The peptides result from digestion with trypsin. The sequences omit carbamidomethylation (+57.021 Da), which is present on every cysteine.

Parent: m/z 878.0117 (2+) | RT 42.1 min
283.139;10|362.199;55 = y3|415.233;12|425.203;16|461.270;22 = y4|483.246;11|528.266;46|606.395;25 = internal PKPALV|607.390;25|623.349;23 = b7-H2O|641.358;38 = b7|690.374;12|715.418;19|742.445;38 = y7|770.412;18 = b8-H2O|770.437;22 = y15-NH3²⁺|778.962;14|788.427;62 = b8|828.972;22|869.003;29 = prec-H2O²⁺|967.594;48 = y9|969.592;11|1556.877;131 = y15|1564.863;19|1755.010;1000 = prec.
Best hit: VVQGGSIFPKPALVTNK - 0.90
Chemical formula: C81H135N21O22; Theoretical neutral mass: 1754.0091 Da; Precursor mass error: -0.1 ppm; Backbone bonds with an ion: 6 of 16; Order not shown by the fragments: Q3-I7, P9-K10, P11-L13, T15-K17